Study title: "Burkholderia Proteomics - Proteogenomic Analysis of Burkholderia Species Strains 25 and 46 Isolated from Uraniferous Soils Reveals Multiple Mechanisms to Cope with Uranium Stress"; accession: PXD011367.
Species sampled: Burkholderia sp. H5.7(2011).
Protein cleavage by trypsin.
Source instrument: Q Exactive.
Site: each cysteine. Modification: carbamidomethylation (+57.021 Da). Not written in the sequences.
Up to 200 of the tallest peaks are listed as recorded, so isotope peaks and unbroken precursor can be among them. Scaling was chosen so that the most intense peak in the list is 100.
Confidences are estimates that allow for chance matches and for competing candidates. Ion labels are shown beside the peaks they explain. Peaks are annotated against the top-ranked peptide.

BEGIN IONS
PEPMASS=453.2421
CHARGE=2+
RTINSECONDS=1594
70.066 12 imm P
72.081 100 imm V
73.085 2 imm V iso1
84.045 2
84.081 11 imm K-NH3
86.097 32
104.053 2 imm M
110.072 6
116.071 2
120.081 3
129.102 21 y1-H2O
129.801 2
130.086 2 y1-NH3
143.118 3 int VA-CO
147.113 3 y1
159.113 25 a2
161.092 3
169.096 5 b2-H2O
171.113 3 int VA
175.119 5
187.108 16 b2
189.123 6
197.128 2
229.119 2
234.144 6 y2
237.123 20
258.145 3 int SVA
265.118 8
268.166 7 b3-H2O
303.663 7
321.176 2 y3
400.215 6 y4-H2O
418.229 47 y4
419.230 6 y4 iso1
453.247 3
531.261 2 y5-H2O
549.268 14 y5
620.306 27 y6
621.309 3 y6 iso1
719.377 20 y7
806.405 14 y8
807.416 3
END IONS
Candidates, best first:
- VSVAMPSSK - 99%
Monoisotopic mass: 904.4688 Da
Precursor error: +0.9 ppm
Bond coverage: 8 of 8
Measured neutral mass: 904.470 Da